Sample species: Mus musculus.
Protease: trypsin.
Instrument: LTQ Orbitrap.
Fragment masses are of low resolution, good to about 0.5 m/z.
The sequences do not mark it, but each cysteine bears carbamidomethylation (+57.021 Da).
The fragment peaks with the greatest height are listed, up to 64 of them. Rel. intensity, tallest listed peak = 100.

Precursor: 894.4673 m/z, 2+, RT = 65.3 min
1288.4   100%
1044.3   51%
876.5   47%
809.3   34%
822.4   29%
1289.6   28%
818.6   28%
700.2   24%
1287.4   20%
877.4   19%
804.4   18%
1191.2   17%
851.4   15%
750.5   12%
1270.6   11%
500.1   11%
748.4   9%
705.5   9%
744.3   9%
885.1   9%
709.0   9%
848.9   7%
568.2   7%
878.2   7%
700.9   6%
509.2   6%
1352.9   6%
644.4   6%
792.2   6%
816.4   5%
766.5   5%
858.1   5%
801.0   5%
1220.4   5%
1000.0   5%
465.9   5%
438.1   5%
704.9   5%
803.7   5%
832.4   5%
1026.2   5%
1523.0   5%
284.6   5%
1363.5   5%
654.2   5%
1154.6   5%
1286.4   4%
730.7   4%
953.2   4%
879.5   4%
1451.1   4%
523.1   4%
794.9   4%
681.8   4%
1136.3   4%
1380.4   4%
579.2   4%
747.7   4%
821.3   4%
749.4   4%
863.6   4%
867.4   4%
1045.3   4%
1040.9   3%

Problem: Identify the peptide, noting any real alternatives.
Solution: GISNQPFPELHCAALK(+6) - 99%

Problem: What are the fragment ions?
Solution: 500.1 b5, 568.2 y5, 579.2 b6-H2O, 705.5 y6, 709.0 y12++, 744.3 b7, 809.3 y14++, 818.6 y7 or b15++, 885.1 precursor-H2O++, 953.2 b9-NH3, 1044.3 y9, 1045.3 y9 isotope, 1191.2 y10, 1220.4 b11, 1270.6 y11-H2O, 1288.4 y11, 1289.6 y11 isotope, 1363.5 b12-NH3, 1380.4 b12

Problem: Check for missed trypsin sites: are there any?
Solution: None present.

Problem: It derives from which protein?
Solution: 26S proteasome non-ATPase regulatory subunit 5 (Psmd5, Q8BJY1), residues 401 to 416.

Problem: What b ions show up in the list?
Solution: b5, b7, b11 and b12.

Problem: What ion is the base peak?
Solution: At m/z 1288.4: y11, corresponding to the last 11 residues (PFPELHCAALK), charge 1+.